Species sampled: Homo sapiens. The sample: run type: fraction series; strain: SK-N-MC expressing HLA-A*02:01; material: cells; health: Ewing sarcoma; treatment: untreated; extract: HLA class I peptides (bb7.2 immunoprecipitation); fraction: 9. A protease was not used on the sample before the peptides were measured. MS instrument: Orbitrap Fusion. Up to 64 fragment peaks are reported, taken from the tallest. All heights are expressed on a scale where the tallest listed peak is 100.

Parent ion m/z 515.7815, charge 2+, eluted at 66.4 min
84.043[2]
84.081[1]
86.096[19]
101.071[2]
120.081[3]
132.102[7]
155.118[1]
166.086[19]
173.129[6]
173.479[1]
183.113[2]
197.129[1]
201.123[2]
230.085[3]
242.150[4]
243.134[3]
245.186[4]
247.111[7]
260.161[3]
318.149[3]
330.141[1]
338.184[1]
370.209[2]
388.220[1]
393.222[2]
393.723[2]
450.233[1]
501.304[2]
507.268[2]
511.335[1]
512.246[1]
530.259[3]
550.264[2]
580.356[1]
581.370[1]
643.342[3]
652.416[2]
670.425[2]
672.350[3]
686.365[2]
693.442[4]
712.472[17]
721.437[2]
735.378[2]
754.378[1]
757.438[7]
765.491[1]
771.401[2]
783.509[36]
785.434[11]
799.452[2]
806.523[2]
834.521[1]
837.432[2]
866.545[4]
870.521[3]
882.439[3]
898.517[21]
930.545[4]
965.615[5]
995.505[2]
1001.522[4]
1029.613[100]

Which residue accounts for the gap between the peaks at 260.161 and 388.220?
The interval measures 128.059 and matches glutamine (Q), residue mass 128.059.

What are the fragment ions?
{"132.102": "y1", "260.161": "y2", "388.220": "y3", "501.304": "y4", "201.123": "b2", "530.259": "b5", "643.342": "b6", "771.401": "b7", "242.150": "y2-H2O", "243.134": "y2-NH3", "370.209": "y3-H2O", "183.113": "b2-H2O", "512.246": "b5-H2O", "754.378": "b7-NH3", "882.439": "b8-NH3", "173.129": "a2", "507.268": "parent-NH3^2", "84.043": "Imm-Q-NH3", "86.096": "Imm-L/I", "101.071": "Imm-Q"}

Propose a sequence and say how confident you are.
SLNSQLQQL
How sure: 0.95
Probably co-isolated: VM[Oxidation]APRTLLL/2 at m/z 515.31, with y2 245.186, b2 247.111, b3 318.149, b6 672.350, y6 712.472, y7 783.509, b7 785.434, b8 898.517, y8 930.545